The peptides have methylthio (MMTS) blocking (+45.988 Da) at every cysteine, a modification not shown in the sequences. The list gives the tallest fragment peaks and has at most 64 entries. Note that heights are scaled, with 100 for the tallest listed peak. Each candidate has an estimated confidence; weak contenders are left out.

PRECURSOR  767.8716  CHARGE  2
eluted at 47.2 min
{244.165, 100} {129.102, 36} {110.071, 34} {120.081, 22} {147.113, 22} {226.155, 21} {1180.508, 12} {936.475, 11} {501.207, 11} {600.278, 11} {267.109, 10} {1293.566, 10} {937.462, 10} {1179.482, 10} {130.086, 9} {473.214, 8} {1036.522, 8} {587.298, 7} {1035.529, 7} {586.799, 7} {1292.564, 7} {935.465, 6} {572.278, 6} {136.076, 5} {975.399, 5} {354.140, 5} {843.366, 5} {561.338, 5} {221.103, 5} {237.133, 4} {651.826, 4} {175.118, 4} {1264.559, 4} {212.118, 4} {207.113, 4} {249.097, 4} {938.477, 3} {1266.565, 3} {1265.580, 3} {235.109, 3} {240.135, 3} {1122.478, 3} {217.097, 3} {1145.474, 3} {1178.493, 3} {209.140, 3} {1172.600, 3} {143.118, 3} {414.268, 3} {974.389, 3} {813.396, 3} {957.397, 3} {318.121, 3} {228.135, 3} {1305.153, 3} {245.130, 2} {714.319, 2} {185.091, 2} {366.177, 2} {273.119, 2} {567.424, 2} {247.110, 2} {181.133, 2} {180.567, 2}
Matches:
#1 FSEHVNEMFGLPK - 99%
PTMs: none
Molecular formula: C70H103N17O20S
Error: +0.0 ppm
Matched intensity: 66%
Bonds covered: 10 of 12
Protein's organism: Diaphorina citri
Neutral mass: 1533.729 Da
Assigned peaks:
m/z 110.071: immonium H
m/z 120.081: immonium F
m/z 129.102: y1-H2O
m/z 130.086: y1-NH3
m/z 147.113: y1
m/z 207.113: a2
m/z 209.140: internal HV-CO
m/z 217.097: b2-H2O
m/z 226.155: y2-H2O
m/z 235.109: b2
m/z 237.133: internal HV
m/z 244.165: y2
m/z 249.097: internal EH-H2O
m/z 267.109: internal EH
m/z 354.140: internal SEH
m/z 366.177: internal EHV
m/z 414.268: y4
m/z 473.214: a4
m/z 501.207: b4
m/z 561.338: y5
m/z 572.278: a5
m/z 600.278: b5
m/z 714.319: b6
m/z 843.366: b7
m/z 935.465: y8
m/z 1178.493: b10

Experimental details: Sampled organism(s): Diaphorina citri. Digestion: trypsin. Spectra were acquired on Q Exactive.